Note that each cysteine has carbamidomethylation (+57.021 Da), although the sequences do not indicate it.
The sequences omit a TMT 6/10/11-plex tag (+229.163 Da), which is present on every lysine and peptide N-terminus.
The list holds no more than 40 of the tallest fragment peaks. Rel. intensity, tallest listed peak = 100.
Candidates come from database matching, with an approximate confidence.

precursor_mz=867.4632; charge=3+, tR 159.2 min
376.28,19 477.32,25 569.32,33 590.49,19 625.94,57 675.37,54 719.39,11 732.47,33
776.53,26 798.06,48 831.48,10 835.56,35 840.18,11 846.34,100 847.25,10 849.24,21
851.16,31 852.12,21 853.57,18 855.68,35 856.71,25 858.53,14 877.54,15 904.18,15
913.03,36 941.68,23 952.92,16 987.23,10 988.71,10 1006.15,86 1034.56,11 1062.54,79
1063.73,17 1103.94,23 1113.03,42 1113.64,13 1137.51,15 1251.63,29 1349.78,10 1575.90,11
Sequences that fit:
#1 IMPHTEAQIVNMETGELTK, 0.99
Error: -3.0 ppm
Intensity explained: 62%
Backbone bonds with an ion: 9 of 18
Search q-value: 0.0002
Residues the ladder does not order: I1-I9, N11-M12
Ion assignments: 376.28 y1, 477.32 y2, 590.49 y3, 719.39 y4, 776.53 y5, 877.54 y6, 1251.63 y9, 625.94 b9²⁺, 1349.78 b10, 675.37 b10²⁺, 798.06 b12²⁺, 913.03 b14²⁺, 941.68 b15²⁺, 1006.15 b16²⁺, 1062.54 b17²⁺, 1113.03 b18²⁺, 853.57 b13-H2O²⁺, 904.18 b14-H2O²⁺, 569.32 b8²⁺ or y8²⁺, 732.47 y11²⁺ or b11²⁺, 1137.51 y8 or b8

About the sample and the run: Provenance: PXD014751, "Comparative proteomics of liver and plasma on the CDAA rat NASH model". The sample derives from Rattus norvegicus. Sample conditions: strain: Han Wistar (RjHan:WI); time: 12 weeks on diet; diet: CDAA and CSAA animals mixed in one TMT plex. The enzyme used for digestion was trypsin. Acquired on Orbitrap Fusion Lumos with CID. MS2 resolution: low (0.5 m/z tolerance).